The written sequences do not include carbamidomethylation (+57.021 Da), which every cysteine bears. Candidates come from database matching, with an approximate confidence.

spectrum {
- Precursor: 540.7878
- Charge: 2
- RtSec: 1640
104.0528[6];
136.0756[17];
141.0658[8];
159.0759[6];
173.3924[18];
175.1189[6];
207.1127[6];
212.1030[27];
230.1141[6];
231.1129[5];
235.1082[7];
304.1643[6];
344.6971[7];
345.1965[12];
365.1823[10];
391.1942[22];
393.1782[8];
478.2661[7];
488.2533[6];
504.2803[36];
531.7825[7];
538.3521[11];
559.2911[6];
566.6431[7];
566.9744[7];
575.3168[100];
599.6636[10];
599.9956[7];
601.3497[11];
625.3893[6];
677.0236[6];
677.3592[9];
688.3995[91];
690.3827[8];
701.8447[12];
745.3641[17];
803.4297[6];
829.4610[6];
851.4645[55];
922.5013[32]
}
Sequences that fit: {"GTAYLALSER": 0.99}
Molecular formula: C47H77N13O16
Calculated monoisotopic mass: 1079.5611 Da
Precursor mass error: -0.1 ppm
Intensity explained: 73%
Bond coverage: 8 of 9
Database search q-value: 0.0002
Precursor neutral mass: 1079.561 Da
Order taken from the database: G1-T2
Matched peaks:
  575.32 y(5)+
  688.40 y(6)+
  851.46 y(7)+
  504.28 y(4)+
  922.50 y(8)+
  212.10 b(3)-H2O+
  391.19 y(3)+
  136.08 immonium Y
  365.18 a(4)+
  141.07 b(2)-H2O+
  690.38 b(7)+
  393.18 b(4)+
  235.11 internal AY
  531.78 prec-H2O++
  207.11 internal AY-CO
  159.08 b(2)+
  175.12 y(1)+
  230.11 b(3)+
  488.25 b(5)-H2O+
  304.16 y(2)+
  559.29 b(6)-H2O+

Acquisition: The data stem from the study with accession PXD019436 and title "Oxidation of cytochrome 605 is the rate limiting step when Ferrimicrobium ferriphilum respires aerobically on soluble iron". The sample was sourced from Ferrimicrobium acidiphilum DSM 19497. Experimental condition: run type: fraction series; strain: DSM 19497; material: cells; fraction: basic reverse phase fraction 07. Enzymatic digestion was performed using trypsin. Note that the data were acquired on Orbitrap Fusion with HCD fragmentation.